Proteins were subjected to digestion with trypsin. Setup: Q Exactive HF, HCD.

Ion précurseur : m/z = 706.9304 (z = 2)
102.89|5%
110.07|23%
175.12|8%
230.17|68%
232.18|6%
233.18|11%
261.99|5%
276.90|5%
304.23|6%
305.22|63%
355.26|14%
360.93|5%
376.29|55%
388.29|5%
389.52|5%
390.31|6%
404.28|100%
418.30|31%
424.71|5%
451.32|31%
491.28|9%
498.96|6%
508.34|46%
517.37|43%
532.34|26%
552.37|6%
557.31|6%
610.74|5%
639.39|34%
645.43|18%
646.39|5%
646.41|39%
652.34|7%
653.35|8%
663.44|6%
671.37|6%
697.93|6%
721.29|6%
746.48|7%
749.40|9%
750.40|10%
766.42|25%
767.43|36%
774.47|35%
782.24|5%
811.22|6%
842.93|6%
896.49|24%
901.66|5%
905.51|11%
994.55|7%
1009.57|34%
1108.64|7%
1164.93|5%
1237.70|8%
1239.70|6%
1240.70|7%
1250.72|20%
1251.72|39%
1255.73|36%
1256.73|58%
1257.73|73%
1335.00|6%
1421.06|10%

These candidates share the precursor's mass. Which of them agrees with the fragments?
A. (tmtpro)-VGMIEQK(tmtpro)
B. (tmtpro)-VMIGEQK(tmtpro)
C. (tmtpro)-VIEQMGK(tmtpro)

Choice C ((tmtpro)-VIEQMGK(tmtpro)). Matched b and y ions by option: 3 for A, 3 for B and 10 for C.

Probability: 99%
Explained peaks: 305.22 (whole tag), 376.29 (a1), 404.28 (b1), 451.32 (y1), 508.34 (y2), 517.37 (b2), 639.39 (y3), 646.41 (b3), 697.93 (precursor-H2O++), 746.48 (a4), 774.47 (b4), 896.49 (y5), 905.51 (b5), 1009.57 (y6)